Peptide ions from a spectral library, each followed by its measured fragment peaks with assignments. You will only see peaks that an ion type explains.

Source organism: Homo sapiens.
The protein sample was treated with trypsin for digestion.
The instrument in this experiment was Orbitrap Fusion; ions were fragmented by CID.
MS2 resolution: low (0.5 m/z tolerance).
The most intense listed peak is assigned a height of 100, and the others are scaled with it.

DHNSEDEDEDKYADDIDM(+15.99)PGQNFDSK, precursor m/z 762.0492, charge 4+
892.47:100[y8]  890.11:86[b15++]  1004.21:84[b17++]  893.44:69[y8 13C]  446.94:54[y8++]  1077.70:23[b18++]  946.50:16[b16++]  795.46:15[y7]  880.97:15[b15-H2O++]  832.65:14[b14++]
698.27:13[b6]  520.42:13[y9++]  610.33:11[y5]  796.58:10[y7 13C]  253.05:9[b2]  749.27:8[y13++]
Confidence: almost certain, 99%

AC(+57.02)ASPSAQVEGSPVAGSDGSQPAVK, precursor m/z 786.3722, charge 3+
945.53:100[y10]  607.09:76[y13++]  946.58:54[y10 13C]  984.77:52[y21++]  1016.58:50[y11]  1212.69:38[y13]  1017.60:38[y11 13C]  1145.54:37[b12]  1146.55:34[b12 13C]  414.35:29[y4]
1127.55:28[b12-H2O]  780.62:28[prec-H2O+++]  773.29:28[b8]  872.52:24[b9]  857.10:24[y18++]  1001.57:22[b10]  1128.53:22[b12-H2O 13C]  686.40:19[y7]  801.47:19[y8]  232.17:18[b2]
1002.56:16[b10 13C]  645.26:15[b7]  621.88:15[b13++]  1040.57:14[b11-H2O]  888.43:14[y9]
Confidence: almost certain, 99%